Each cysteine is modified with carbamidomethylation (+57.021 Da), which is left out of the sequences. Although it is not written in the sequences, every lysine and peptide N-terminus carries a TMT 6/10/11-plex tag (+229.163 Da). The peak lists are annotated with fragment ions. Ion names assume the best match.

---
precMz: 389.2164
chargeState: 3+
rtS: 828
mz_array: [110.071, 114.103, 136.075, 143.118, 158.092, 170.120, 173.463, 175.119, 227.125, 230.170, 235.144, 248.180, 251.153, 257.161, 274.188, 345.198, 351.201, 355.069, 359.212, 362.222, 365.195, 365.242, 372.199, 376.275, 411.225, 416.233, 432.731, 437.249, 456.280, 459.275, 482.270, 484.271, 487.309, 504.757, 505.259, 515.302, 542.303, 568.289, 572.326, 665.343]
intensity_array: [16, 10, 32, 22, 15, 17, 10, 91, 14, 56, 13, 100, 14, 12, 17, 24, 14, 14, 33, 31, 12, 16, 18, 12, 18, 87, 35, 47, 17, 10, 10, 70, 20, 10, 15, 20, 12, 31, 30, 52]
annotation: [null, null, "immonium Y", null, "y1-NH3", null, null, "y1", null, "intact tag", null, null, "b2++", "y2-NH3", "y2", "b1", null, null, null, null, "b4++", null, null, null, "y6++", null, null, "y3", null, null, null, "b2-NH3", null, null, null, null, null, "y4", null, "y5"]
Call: DRPMYVR - almost certain, 99%
Mods: only the fixed ones
Molecular formula: C48[13C]4H85N14[15N]O13S
Calculated mass: 1164.6277 Da
Precursor mass error: -0.2 ppm
Share of listed intensity explained: 45%
Bond coverage: 6 of 6
Observed mass: 1164.627 Da
Order taken from the database: none

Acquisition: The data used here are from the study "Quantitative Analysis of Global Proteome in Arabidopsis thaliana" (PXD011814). The biological source of the sample is Arabidopsis thaliana. Recorded for this sample: material: seedling. Protease: trypsin. Data were collected with HCD fragmentation on Q Exactive.